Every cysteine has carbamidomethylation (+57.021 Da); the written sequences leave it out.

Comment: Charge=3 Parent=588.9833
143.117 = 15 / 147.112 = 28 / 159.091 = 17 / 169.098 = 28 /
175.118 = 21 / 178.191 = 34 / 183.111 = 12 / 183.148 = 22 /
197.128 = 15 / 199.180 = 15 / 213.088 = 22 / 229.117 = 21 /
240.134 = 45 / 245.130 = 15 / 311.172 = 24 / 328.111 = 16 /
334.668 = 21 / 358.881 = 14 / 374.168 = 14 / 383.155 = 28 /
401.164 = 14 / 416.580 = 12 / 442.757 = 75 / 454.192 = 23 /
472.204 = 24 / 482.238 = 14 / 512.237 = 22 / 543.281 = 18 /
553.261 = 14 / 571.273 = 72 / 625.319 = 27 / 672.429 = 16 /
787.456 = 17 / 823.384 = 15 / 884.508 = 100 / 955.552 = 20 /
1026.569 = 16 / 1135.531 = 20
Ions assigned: y(1) +K at 147.112, y(6) at 672.429, y(7) +D at 787.456, y(8) +P at 884.508, y(8) 2+ at 442.757, y(9) +A at 955.552, b(4) at 401.164, b(5) +A at 472.204, b(6) +V at 571.273, b(4)-H2O at 383.155, b(5)-H2O at 454.192, b(6)-H2O at 553.261, PA internal at 169.098, VP internal at 197.128, PD internal at 213.088, DL internal at 229.117, PAA internal at 240.134, PAAA internal at 311.172, PDD internal at 328.111, PDDLA internal at 512.237, PDDLAL internal at 625.319
Possible sequences:
- EEAAAVPAAAPDDLALLK | firm, 99%
Modifications: none
Elemental formula: C78H129N19O27
Precursor mass error: -1.4 ppm
Cleavages seen: 8 of 17
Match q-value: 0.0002
From protein: Protein LYRIC (MTDH, Q86UE4)
Residues: 90-107
Organism: Homo sapiens
Measured neutral mass: 1763.928 Da

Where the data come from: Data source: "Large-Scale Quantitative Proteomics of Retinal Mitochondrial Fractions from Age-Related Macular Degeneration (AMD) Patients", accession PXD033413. The sample analysed here came from Homo sapiens. Protease: trypsin. Spectrometer: Orbitrap Fusion Lumos.